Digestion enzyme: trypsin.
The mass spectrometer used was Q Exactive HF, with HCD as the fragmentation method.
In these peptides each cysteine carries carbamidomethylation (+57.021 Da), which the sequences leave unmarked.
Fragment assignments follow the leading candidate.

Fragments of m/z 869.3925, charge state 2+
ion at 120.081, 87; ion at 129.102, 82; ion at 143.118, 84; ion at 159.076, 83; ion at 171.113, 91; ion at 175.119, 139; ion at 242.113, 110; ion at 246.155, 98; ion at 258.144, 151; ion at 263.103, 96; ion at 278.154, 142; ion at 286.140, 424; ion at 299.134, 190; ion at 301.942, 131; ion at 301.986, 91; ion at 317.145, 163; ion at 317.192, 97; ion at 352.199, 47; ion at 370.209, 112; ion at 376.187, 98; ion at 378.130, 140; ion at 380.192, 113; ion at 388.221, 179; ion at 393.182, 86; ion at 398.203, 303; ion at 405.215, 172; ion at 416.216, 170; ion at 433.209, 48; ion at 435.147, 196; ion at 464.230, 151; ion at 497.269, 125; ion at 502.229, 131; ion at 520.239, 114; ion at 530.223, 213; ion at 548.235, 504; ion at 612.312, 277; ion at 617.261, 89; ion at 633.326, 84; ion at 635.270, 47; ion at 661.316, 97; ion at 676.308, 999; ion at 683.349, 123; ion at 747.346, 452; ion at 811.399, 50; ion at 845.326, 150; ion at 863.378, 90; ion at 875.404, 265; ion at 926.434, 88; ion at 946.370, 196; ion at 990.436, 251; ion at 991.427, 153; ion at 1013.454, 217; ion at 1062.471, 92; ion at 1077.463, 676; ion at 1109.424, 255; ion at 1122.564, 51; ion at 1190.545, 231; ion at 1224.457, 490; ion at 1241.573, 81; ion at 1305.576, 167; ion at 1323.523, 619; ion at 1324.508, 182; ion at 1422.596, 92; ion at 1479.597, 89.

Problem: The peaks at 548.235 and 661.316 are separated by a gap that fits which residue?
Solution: Between the peaks lies a gap of 113.081, matching leucine or isoleucine (L/I), for which the residue mass is 113.084.

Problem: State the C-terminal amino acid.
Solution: Arginine [R].

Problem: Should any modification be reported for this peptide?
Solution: Yes. To report: oxidation on M13.

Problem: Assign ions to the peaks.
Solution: 175.12 y1 +R, 246.16 y2 +A, 317.19 y3 +A, 464.23 y4 +M[Oxidation], 676.31 y6 +PD, 747.35 y7 +A, 875.40 y8 +Q, 990.44 y9 +D, 1077.46 y10 +S, 1190.55 y11 +L, 1305.58 y12 +D, 171.11 b2 +IG, 286.14 b3 +D, 433.21 b4 +F, 548.24 b5 +D, 661.32 b6 +L, 863.38 b8 +SD, 991.43 b9 +Q, 1062.47 b10 +A, 612.31 y6-CH4SO, 683.35 y7-CH4SO, 926.43 y9-CH4SO, 1241.57 y12-CH4SO, 530.22 b5-H2O, 143.12 a2, 258.14 a3, 405.22 a4, 520.24 a5, 633.33 a6, 263.10 internal DF, 376.19 internal FDL, 378.13 internal DFD, 435.15 internal GDFD, 120.08 immonium F

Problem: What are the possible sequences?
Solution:
1) IGDFDLSDQAPDM[Oxidation]AAR (near certain, 99%)
Probably co-isolated: GTTGVVDYTCYEDMK/2 at m/z 869.87, with 159.08 b2, 278.15 y2, 317.15 b4, 393.18 y3, 416.22 b5, 946.37 y7, 1109.42 y8, 1224.46 y9, 1323.52 y10, 1422.60 y11